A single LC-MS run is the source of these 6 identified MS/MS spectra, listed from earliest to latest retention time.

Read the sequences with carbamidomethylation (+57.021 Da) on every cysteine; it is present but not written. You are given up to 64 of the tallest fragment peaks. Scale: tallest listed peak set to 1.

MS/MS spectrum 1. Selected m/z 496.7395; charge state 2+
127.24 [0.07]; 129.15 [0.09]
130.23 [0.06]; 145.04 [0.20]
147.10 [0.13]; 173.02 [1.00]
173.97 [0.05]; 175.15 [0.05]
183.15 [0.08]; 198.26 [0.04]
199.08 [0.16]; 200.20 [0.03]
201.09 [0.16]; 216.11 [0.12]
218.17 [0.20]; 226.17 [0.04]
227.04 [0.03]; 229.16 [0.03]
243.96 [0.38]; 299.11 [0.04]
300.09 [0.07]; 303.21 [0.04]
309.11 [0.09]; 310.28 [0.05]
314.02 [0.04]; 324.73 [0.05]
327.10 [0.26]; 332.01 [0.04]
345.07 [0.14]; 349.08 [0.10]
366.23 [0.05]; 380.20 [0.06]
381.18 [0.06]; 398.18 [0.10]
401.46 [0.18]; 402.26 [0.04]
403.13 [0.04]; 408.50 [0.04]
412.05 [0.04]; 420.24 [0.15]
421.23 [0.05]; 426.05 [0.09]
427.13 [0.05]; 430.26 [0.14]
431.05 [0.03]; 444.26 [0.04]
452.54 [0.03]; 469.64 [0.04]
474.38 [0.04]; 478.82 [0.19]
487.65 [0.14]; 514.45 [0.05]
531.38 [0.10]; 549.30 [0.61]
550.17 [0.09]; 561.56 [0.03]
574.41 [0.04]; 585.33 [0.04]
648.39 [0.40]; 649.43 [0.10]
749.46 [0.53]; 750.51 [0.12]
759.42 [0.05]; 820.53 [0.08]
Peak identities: y1+ +K 147.10, y2+ +A 218.17, y3+ +M 349.08, y4+ +A 420.24, y5+ +E 549.30, y6+ +V 648.39, y6++ 324.73, y7+ +T 749.46, y8+ +A 820.53, b2+ +DG 173.02, b3+ +A 243.96, b4+ +T 345.07, b5+ +V 444.26, y1-H2O+ 129.15, y2-NH3+ 201.09, y4-NH3+ 403.13, y9-H2O++ 430.26, b3-H2O+ 226.17, b4-H2O+ 327.10, a2+ 145.04, a3+ 216.11, precursor-H2O++ 487.65, y4+ iso1 421.23, y5+ iso1 550.17, y6+ iso1 649.43, y7+ iso1 750.51
Sequences that fit:
1. DGATVEAMAK 0.99
Molecular formula: C40H69N11O16S
Precursor error: +0.0 ppm
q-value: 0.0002

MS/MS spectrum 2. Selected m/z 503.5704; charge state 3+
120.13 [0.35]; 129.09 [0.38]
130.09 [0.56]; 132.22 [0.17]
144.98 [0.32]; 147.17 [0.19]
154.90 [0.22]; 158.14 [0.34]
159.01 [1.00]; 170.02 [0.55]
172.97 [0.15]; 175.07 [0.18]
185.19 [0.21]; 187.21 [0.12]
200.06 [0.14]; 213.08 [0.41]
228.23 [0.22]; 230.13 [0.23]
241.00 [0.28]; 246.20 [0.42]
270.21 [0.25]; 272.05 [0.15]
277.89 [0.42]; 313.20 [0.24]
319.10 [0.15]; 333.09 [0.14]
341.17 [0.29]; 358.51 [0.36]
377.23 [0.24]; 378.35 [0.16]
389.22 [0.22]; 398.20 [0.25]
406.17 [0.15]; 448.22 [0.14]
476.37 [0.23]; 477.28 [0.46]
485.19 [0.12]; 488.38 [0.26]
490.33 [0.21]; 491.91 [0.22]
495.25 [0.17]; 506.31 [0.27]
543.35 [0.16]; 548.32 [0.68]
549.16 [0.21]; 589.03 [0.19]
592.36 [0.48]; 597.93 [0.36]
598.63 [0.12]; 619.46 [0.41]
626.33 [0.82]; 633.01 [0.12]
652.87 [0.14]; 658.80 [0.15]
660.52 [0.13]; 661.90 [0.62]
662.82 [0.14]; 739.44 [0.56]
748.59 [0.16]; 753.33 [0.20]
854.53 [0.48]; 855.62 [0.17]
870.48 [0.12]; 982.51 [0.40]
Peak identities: y1+ +R 175.07, y2+ +A 246.20, y3+ +M 377.23, y4+ +A 448.22, y6+ +SG 592.36, y7+ +F 739.44, y8+ +D 854.53, y9+ +K 982.51, y9++ 491.91, y11++ +PD 597.93, y12++ +G 626.33, y13++ +A 661.90, y2-H2O+ 228.23, y11-H2O++ 589.03, a2+ 230.13, y1-NH3+ or b3++ 158.14, immonium F 120.13, immonium W 159.01, y8+ iso1 855.62
Sequences that fit:
1. WAGPDKDFSGAMAR 0.99
Molecular formula: C66H97N19O20S
Precursor error: +1.0 ppm
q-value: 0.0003

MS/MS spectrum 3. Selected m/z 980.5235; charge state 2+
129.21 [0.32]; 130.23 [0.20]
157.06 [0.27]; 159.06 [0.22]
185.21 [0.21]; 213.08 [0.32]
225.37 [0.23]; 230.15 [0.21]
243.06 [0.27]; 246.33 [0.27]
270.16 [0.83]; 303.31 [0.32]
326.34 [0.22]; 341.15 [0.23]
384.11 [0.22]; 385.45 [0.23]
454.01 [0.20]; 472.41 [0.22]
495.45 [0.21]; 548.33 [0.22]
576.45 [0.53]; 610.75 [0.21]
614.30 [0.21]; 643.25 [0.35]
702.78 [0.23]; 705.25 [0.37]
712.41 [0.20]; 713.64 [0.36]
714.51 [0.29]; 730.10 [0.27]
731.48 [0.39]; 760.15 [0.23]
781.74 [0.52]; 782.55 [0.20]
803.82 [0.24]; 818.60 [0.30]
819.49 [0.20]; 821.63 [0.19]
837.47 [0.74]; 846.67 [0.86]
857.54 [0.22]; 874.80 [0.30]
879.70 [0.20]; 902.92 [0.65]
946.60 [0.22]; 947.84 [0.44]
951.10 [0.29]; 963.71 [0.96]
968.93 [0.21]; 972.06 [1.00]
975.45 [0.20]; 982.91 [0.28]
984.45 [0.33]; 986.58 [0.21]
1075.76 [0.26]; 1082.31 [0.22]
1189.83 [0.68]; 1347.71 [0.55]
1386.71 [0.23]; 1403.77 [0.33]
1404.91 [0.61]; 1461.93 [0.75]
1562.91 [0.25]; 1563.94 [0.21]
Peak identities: y2+ +VK 246.33, y3+ +G 303.31, y5+ +SW 576.45, y6+ +E 705.25, y7+ +I 818.60, y8+ +K 946.60, y9+ +E 1075.76, y13+ 1403.77, y13++ 702.78, y15++ +TG 781.74, y17++ +IE 902.92, b2+ +GV 157.06, b3+ +I 270.16, b7+ 614.30, y13-NH3+ 1386.71, a2+ 129.21, a10+ 857.54, a11+ 986.58, a5+ or y4-NH3+ 472.41, immonium W 159.06, y7+ iso1 819.49
Sequences that fit:
1. GVIETGGGTIEKIESWGVK 0.99
Molecular formula: C87H142N22O29
Precursor error: +0.6 ppm
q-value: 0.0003
Source protein: Small ribosomal subunit protein bS6 (rpsF, A9W8G4)

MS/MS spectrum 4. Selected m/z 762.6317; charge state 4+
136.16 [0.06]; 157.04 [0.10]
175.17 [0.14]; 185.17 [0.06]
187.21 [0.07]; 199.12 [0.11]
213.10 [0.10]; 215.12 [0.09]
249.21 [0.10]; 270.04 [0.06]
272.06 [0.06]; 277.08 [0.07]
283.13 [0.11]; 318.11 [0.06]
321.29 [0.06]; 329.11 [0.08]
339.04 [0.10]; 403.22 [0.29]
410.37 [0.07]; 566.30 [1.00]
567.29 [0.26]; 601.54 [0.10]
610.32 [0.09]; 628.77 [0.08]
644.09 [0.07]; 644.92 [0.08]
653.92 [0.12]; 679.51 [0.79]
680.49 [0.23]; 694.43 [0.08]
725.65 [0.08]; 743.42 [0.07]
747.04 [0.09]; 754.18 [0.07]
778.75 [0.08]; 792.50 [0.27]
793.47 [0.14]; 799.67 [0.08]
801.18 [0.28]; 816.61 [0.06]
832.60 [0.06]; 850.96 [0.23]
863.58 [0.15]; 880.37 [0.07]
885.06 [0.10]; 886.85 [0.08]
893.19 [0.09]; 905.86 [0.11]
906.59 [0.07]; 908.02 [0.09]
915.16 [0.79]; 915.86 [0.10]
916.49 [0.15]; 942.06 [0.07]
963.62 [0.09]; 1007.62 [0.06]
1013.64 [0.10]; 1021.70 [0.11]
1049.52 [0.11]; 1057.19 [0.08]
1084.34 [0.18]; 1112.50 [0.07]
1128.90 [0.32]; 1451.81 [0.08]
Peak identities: y1+ +R 175.17, y3+ +ID 403.22, y4+ +Y 566.30, y5+ +L 679.51, y6+ +L 792.50, y7+ +A 863.58, y9+ +GS 1007.62, b2+ +TL 215.12, b12++ 743.42, b13++ +D 801.18, b15++ +VE 915.16, b16++ +P 963.62, b18++ +DG 1049.52, b20++ +SA 1128.90, a2+ 187.21, y11++ or b15+++ 610.32, immonium Y 136.16, y4+ iso1 567.29, y5+ iso1 680.49, y6+ iso1 793.47
Sequences that fit:
1. TLYDKIWDDHVVDVEPDGSALLYIDR 0.99
Molecular formula: C138H207N33O45
Precursor error: +1.7 ppm
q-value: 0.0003
Source protein: 3-isopropylmalate dehydratase large subunit (leuC, B7KRK4)

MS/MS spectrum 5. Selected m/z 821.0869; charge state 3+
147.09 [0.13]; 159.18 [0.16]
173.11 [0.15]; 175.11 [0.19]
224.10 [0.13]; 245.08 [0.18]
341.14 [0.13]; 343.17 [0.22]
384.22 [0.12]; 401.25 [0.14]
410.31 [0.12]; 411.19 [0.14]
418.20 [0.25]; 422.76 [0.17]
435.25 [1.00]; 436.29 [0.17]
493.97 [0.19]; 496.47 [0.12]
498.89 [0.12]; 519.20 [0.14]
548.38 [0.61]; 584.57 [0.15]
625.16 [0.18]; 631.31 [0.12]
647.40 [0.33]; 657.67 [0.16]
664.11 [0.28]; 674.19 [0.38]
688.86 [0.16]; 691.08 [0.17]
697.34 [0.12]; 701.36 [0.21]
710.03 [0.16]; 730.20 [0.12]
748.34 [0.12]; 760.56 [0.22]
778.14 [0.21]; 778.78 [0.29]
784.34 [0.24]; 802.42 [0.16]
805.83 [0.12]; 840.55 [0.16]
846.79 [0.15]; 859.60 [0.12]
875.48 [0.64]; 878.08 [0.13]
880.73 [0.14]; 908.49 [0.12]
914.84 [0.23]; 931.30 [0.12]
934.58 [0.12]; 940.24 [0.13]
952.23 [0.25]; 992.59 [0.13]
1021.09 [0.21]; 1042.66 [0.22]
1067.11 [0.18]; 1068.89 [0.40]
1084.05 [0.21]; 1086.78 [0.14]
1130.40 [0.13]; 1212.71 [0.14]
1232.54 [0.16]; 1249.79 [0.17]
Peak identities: y1+ +R 175.11, y3+ +PY 435.25, y4+ +L 548.38, y5+ +V 647.40, y6+ +L 760.56, y7+ +D 875.48, y10+ +DEI 1232.54, b4+ 401.25, b7+ +TQA 701.36, b8+ +T 802.42, y3-NH3+ 418.20, a2+ 173.11, y3+ iso1 436.29
Sequences that fit:
1. TVAETQATLADGADEIDLVLPYR 0.90
Molecular formula: C107H173N27O39
Precursor error: +0.2 ppm
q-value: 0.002

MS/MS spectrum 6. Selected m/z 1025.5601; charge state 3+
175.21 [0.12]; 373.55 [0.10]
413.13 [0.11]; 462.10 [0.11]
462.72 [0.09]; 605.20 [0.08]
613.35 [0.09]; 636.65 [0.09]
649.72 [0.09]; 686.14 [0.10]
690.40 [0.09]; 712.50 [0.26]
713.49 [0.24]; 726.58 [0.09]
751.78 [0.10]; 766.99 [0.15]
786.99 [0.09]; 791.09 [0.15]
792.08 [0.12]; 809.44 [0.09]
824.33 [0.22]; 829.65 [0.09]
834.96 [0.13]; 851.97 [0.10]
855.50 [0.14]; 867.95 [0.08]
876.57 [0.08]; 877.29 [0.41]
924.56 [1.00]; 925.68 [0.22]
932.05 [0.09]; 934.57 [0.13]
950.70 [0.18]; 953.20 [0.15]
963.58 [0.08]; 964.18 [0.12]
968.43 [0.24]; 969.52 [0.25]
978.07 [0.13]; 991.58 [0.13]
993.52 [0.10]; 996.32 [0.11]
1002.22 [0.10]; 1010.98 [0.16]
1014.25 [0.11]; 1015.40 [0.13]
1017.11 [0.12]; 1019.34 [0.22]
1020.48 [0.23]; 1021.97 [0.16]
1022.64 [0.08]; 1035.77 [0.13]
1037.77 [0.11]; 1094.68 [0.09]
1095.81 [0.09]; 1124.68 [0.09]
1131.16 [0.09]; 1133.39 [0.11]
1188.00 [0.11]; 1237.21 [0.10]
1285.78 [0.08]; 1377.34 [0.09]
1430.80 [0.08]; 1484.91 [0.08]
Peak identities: y1+ +R 175.21, y6+ 712.50, y8+ +PD 924.56, y9+ +I 1037.77, y10+ +G 1094.68, b5+ 613.35, b6+ +I 726.58, b7+ +E 855.50, b8+ +L 968.43, b14++ 791.09, b21++ 1124.68, y7-H2O+ 809.44, y8+ iso1 925.68
Sequences that fit:
1. LRVDEIELPTITEALDTAGIPDPDLVIR 0.90
Molecular formula: C136H228N34O46
Precursor error: +1.2 ppm
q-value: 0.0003

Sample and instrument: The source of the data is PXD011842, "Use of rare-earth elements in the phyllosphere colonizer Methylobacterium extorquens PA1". The sample is from Methylorubrum extorquens PA1. Sample conditions: strain: PA1; material: bacterial cells. The proteins were cleaved with trypsin. Tandem mass spectra were obtained on Orbitrap Fusion by means of HCD fragmentation. Low-resolution MS/MS; allow 0.5 m/z on fragment masses.